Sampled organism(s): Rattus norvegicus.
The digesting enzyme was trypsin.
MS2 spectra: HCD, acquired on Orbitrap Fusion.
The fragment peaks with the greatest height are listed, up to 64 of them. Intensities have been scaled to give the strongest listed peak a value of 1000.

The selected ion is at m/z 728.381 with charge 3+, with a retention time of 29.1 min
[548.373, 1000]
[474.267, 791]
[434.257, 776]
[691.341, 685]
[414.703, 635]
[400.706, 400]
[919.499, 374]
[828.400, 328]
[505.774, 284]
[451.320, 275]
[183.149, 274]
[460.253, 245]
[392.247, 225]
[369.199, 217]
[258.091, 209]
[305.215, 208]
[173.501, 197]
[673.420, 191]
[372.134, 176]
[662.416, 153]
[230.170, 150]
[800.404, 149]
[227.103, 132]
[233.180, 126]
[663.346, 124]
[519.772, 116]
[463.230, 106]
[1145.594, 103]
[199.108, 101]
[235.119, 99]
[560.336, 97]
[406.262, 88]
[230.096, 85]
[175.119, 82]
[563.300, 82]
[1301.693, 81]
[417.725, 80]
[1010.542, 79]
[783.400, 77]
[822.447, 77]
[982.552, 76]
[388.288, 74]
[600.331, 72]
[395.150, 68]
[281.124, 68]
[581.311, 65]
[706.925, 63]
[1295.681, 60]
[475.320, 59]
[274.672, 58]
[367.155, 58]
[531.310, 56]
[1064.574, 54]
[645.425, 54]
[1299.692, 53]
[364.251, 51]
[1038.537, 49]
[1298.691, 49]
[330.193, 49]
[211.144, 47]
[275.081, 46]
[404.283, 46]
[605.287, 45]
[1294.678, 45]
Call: (tmtpro)-EPC(cam)HPIPEPC(cam)NPK(tmtpro) (99%)
PTMs: a TMTpro tag on the N-terminus, carbamidomethylation on C3, carbamidomethylation on C10 and a TMTpro tag on K13
Molecular formula: C83[13C]14H153N21[15N]4O27S2
Explained intensity: 63%
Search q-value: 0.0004
Organism: Rattus norvegicus
Neutral mass: 2182.121 Da
Order not shown by the fragments: P7-E8
Interpreted peaks:
[548.373, 1000] y2
[474.267, 791] unassigned
[434.257, 776] b1
[691.341, 685] b3
[414.703, 635] b4^2
[400.706, 400] unassigned
[919.499, 374] y5
[828.400, 328] b4
[505.774, 284] unassigned
[451.320, 275] y1
[183.149, 274] internal PI-CO
[460.253, 245] y5^2
[392.247, 225] unassigned
[369.199, 217] unassigned
[258.091, 209] internal PC(cam)
[305.215, 208] cleaved tag
[173.501, 197] unassigned
[673.420, 191] unassigned
[372.134, 176] internal PC(cam)N
[662.416, 153] y3
[230.170, 150] unassigned
[800.404, 149] a4
[227.103, 132] internal PE
[233.180, 126] unassigned
[663.346, 124] a3
[519.772, 116] b6^2
[463.230, 106] b5^2
[1145.594, 103] y7
[199.108, 101] internal PE-CO
[235.119, 99] internal HP
[560.336, 97] unassigned
[406.262, 88] a1
[230.096, 85] internal PC(cam)-CO
[175.119, 82] unassigned
[563.300, 82] unassigned
[1301.693, 81] unassigned
[417.725, 80] unassigned
[1010.542, 79] a6
[783.400, 77] unassigned
[822.447, 77] y4
[982.552, 76] unassigned
[388.288, 74] unassigned
[600.331, 72] unassigned
[395.150, 68] internal PC(cam)H
[281.124, 68] unassigned
[581.311, 65] unassigned
[706.925, 63] unassigned
[1295.681, 60] unassigned
[475.320, 59] unassigned
[274.672, 58] unassigned
[367.155, 58] unassigned
[531.310, 56] b2
[1064.574, 54] unassigned
[645.425, 54] unassigned
[1299.692, 53] unassigned
[364.251, 51] unassigned
[1038.537, 49] b6
[1298.691, 49] unassigned
[330.193, 49] unassigned
[211.144, 47] internal PI
[275.081, 46] internal C(cam)N
[404.283, 46] unassigned
[605.287, 45] internal PC(cam)HPI
[1294.678, 45] unassigned